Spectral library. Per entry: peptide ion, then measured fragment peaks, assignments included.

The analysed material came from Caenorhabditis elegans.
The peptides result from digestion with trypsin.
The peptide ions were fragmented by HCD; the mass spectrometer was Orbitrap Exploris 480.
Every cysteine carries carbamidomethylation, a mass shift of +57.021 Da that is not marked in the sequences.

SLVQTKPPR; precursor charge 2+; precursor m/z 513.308
120.080 = 264,
129.102 = 437,
130.085 = 84,
136.075 = 242,
138.055 = 92,
143.117 = 78,
145.097 = 99,
147.112 = 181,
155.081 = 87,
173.090 = 79,
173.128 = 730 [a2],
175.118 = 243 [y1],
187.143 = 457,
197.128 = 95,
201.086 = 85,
201.123 = 1000 [b2],
213.159 = 75 [int LV],
215.137 = 599,
217.080 = 116,
228.134 = 199 [int VQ],
230.112 = 108 [int QT],
244.166 = 72,
247.107 = 74,
272.173 = 127 [y2],
284.124 = 76,
299.655 = 228,
300.192 = 126 [b3],
312.116 = 83,
314.206 = 156,
341.189 = 146,
354.711 = 212 [y6-H2O²⁺],
355.203 = 308 [y6-NH3²⁺],
356.197 = 136,
363.714 = 103 [y6²⁺],
369.223 = 723 [y3],
395.730 = 78,
404.242 = 97 [y7-H2O²⁺],
405.730 = 187,
413.250 = 612 [y7²⁺],
416.294 = 87,
454.221 = 268,
461.245 = 328,
462.257 = 82,
482.242 = 73,
485.281 = 165,
495.247 = 163,
495.737 = 127,
497.319 = 352 [y4],
503.757 = 229,
504.313 = 78,
504.746 = 88,
505.226 = 72,
586.402 = 193,
598.295 = 238,
598.365 = 478 [y5],
599.376 = 99,
670.790 = 117,
709.402 = 139 [y6-NH3],
711.387 = 427,
726.422 = 912 [y6],
810.452 = 308,
825.489 = 325 [y7],
852.379 = 78,
1004.476 = 132
P(correct): 99%

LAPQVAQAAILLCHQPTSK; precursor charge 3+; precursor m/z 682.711
120.080 = 60,
129.102 = 91 [y1-H2O],
130.086 = 42 [y1-NH3],
133.042 = 41 [imm. C(cam)],
147.112 = 94 [y1],
157.133 = 374 [a2],
185.127 = 281 [b2],
198.123 = 140 [int PQ-CO],
200.102 = 101 [int AQ],
226.118 = 719 [int PQ],
234.143 = 126 [y2],
271.139 = 60 [int AQA],
298.161 = 54,
299.170 = 75 [int QVA],
325.186 = 241 [int PQV],
333.680 = 63,
342.176 = 45 [int AQAA],
390.221 = 58,
396.221 = 119 [int APQV],
429.198 = 73 [y7²⁺],
432.243 = 318 [y4],
441.245 = 39,
455.259 = 42,
485.738 = 74 [y8²⁺],
524.276 = 83 [int PQVAQ],
539.237 = 45 [int LCHQ],
542.282 = 166 [y9²⁺],
543.274 = 86 [y5-NH3],
554.327 = 43,
560.303 = 68 [y5],
582.977 = 62,
595.314 = 103 [int PQVAQA],
598.824 = 42 [y10²⁺],
615.328 = 45,
615.658 = 183,
615.991 = 231,
621.333 = 1000 [y17³⁺],
634.343 = 55 [y11²⁺],
645.344 = 40,
652.317 = 58,
661.337 = 49,
666.354 = 229,
669.859 = 119 [y12²⁺],
697.358 = 149 [y6],
715.879 = 53,
725.378 = 48 [y13-NH3²⁺],
733.892 = 105 [y13²⁺],
769.409 = 355 [y14²⁺],
779.436 = 196 [b8],
818.941 = 513 [y15²⁺],
857.385 = 302 [y7],
873.970 = 40 [y16-H2O²⁺],
874.463 = 108 [y16-NH3²⁺],
882.973 = 162 [y16²⁺],
892.522 = 69,
931.496 = 237 [y17²⁺],
970.474 = 321 [y8],
1083.557 = 271 [y9],
1106.568 = 41,
1196.639 = 135 [y10],
1205.638 = 48,
1267.673 = 104 [y11],
1338.719 = 99 [y12],
1537.816 = 43 [y14]
P(correct): 99%

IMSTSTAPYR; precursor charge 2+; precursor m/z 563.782
120.080 = 122,
129.102 = 116,
136.075 = 41 [imm. Y],
141.101 = 102,
143.117 = 47,
147.112 = 78,
169.096 = 69,
169.133 = 455,
171.076 = 45,
175.118 = 177 [y1],
189.086 = 44,
201.122 = 138,
207.112 = 141,
217.136 = 662 [a2],
219.079 = 41,
221.102 = 194,
232.138 = 43,
235.106 = 51,
245.130 = 181 [b2],
247.082 = 52,
249.096 = 478,
249.126 = 37,
256.128 = 50,
262.151 = 42,
319.172 = 98,
334.102 = 65,
335.149 = 82,
396.164 = 143,
418.214 = 52,
418.242 = 46,
423.707 = 41,
435.232 = 106 [y3],
484.270 = 110,
489.283 = 93,
498.230 = 41 [y9-H2O²⁺],
499.296 = 39,
500.281 = 352,
506.270 = 68 [y4],
525.208 = 74,
554.770 = 62 [precursor-H2O²⁺],
555.257 = 67,
599.323 = 79,
603.317 = 170,
607.317 = 109 [y5],
636.274 = 38,
639.251 = 79,
694.348 = 202 [y6],
710.290 = 76,
712.408 = 41,
714.352 = 35,
732.362 = 222,
745.312 = 64,
764.341 = 51,
795.395 = 193 [y7],
799.442 = 155,
846.405 = 77,
864.418 = 54 [y8-H2O],
870.474 = 84,
879.426 = 304,
880.440 = 47,
882.426 = 1000 [y8],
892.369 = 93,
893.387 = 37,
1013.468 = 217 [y9]
P(correct): 99%

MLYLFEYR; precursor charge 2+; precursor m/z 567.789
120.080 = 857 [imm. F],
129.102 = 120,
129.779 = 88,
136.075 = 439 [imm. Y],
147.112 = 169,
172.115 = 274,
175.118 = 162 [y1],
208.010 = 85,
217.136 = 902 [a2],
244.165 = 409,
245.131 = 361 [b2],
249.159 = 269,
252.310 = 96,
267.147 = 237,
268.195 = 90,
273.207 = 89,
277.117 = 166 [int FE],
295.144 = 109,
322.675 = 98,
338.179 = 158 [y2],
408.192 = 107 [b3],
473.774 = 93,
486.293 = 129,
571.315 = 146,
614.295 = 481 [y4],
630.858 = 148,
655.363 = 114,
727.375 = 388 [y5],
818.957 = 104,
839.399 = 148,
859.448 = 157,
890.433 = 1000 [y6],
1003.522 = 168 [y7]
P(correct): 99%